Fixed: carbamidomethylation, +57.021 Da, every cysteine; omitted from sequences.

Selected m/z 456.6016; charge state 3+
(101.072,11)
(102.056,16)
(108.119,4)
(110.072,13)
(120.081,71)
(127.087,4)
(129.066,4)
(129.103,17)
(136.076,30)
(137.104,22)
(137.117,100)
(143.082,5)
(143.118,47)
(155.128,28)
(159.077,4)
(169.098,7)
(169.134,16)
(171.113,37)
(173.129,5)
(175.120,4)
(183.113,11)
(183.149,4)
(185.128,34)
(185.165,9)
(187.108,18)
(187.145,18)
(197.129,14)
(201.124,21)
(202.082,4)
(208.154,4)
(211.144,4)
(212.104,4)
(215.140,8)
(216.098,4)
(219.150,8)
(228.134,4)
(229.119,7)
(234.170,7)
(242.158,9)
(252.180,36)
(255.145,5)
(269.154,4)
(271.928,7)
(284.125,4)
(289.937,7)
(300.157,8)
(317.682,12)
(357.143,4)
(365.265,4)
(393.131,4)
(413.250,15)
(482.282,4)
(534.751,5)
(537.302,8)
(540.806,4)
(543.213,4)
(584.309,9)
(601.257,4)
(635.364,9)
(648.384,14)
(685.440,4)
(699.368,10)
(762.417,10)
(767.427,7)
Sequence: VAVEAK(+8.01)NPADLPK(+8.01) - very strong
PTMs: a heavy SILAC label on K6 and a heavy SILAC label on K13
Chemical formula: C48[13C]12H102N12[15N]4O19
Precursor error: +2.8 ppm
Intensity explained: 36%
Bonds covered: 5 of 12
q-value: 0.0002
Precursor neutral mass: 1366.783 Da
Identified fragments:
| m/z | ion |
|---|---|
| 102.056 | imm E |
| 137.117 | y(1)-H2O+ |
| 143.118 | a(2)+ |
| 155.128 | y(1)+ |
| 171.113 | b(2)+ |
| 234.170 | y(2)-H2O+ |
| 252.180 | y(2)+ |
| 284.125 | internal PAD |
| 300.157 | internal AVE |
| 365.265 | y(3)+ |
| 540.806 | y(10)-H2O++ |
| 648.384 | y(6)+ |

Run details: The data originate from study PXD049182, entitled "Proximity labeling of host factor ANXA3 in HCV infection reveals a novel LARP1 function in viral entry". Enzyme: trypsin. The measurements used Q Exactive as the mass spectrometer and HCD for fragmentation.